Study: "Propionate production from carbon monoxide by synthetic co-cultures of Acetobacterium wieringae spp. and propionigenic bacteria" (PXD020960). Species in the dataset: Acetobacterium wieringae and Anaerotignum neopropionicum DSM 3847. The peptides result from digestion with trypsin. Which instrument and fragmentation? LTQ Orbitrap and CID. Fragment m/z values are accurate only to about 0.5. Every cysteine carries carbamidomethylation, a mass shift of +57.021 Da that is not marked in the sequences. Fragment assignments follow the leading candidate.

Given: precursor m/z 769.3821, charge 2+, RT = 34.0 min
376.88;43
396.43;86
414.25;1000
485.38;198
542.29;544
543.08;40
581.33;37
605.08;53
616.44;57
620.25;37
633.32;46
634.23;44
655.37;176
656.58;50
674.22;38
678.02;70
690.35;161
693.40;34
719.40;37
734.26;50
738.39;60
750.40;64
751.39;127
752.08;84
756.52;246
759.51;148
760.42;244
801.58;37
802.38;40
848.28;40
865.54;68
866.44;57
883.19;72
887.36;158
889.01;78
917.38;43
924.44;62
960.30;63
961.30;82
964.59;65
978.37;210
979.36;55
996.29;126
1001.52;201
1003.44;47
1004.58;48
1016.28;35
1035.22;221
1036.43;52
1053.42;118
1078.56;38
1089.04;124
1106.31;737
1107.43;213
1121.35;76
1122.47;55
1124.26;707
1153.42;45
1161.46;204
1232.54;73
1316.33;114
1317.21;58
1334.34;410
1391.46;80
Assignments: y_4+ (414.25); b_11-H2O+ (1106.31); b_11+ (1124.26); y_6+ (542.29); b_13+ (1334.34); y_8+ (756.52); precursor-H2O++ (760.42); b_10-H2O+ (1035.22); b_9-H2O+ (978.37); y_11+ (1161.46); y_10+ (1001.52); y_5+ (485.38); y_7+ (655.37); y_13++ (690.35); y_9+ (887.36); b_9+ (996.29); b_10+ (1053.42); b_14+ (1391.46); y_12+ (1232.54); b_8+ (883.19); y_8-H2O+ (738.39); b_6-H2O+ (633.32); y_11++ (581.33)
Assignment: ASFACNMTLGAPIGK, confident
Mods: only the fixed ones
Formula: C66H108N18O20S2
Monoisotopic mass: 1536.7429 Da
Precursor error: +4.4 ppm
Matched intensity: 69%
Backbone bonds with an ion: 12 of 14
Taxon: Acetobacterium wieringae
Measured neutral mass: 1536.750 Da